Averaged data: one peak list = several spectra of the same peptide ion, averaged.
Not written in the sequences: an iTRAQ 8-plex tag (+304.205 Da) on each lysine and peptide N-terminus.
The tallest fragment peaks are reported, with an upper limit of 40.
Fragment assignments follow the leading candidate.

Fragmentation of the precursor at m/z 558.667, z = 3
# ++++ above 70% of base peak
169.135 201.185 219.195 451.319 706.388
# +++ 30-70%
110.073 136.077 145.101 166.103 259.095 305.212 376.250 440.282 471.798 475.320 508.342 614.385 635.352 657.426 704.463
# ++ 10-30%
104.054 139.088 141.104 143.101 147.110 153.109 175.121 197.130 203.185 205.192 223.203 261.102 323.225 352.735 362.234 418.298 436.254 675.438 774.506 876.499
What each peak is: imm M = 104.054; imm Y = 136.077; intact tag = 305.212; b1 = 436.254; y1 = 451.319; y2 = 614.385; b4 = 635.352; b5 = 706.388; b7 = 876.499
Top candidate: MAAGAIGALYK
Estimated confidence: 0.99
PTMs: only the fixed ones | Chemical formula: C62[13C]14H128N18[15N]2O19S | Calculated mass: 1672.9796 Da | Explained intensity: 29% | From protein: L-serine dehydratase 1 (sdaA, P16095) | Position in protein: 317-327 | Order not fixed by the main ion series: A2-G4, I6-G7, A8-L9

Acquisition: In terms of species, the sample is from Escherichia coli. Fragmentation by HCD.